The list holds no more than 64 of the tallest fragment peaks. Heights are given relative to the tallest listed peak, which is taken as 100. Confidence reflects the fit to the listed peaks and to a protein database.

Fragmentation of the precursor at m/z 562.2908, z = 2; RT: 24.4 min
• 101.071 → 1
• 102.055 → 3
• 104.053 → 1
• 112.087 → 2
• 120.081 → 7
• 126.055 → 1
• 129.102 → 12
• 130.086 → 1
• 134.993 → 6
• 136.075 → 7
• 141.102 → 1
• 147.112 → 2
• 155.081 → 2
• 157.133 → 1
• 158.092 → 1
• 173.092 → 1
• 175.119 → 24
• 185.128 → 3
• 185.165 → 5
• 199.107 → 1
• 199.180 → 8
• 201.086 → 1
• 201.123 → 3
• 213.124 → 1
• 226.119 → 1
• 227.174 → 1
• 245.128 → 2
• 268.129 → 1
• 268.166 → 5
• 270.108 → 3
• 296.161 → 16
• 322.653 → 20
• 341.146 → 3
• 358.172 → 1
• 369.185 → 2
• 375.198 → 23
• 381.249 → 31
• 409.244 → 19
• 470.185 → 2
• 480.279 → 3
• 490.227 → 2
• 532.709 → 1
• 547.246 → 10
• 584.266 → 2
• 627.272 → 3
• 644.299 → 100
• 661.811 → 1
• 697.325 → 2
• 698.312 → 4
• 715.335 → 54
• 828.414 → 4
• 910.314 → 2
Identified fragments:
175.119 y1
375.198 y3
490.227 y4
547.246 y5
644.299 y6
322.653 y6^2
715.335 y7
358.172 y7^2
828.414 y8
296.161 b3
409.244 b4
480.279 b5
158.092 y1-NH3
627.272 y6-NH3
697.325 y7-H2O
698.312 y7-NH3
155.081 a2
268.166 a3
381.249 a4
157.133 internal AL-CO
173.092 internal AE-CO
185.128 internal AL
199.180 internal LI-CO
201.086 internal AE
226.119 internal APG
227.174 internal LI
270.108 internal PGD
341.146 internal APGD
470.185 internal PGDAE
101.071 imm(Q)
102.055 imm(E)
112.087 imm(R-NH3)
Suggested sequence: (pyro)-QALIAPGDAER
ID confidence: 99%
Calculated monoisotopic mass: 1122.5669 Da; Organism: Homo sapiens; Observed mass: 1122.567 Da; Residues the ladder does not order: Q1-L3, A9-E10

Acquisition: Sampled organism(s): Homo sapiens. Conditions of this sample: run type: fraction series; material: post-mortem brain tissue; clinical group: dementia; fraction: ERLIC fraction 14. The sample was digested using trypsin. The data were collected using HCD fragmentation.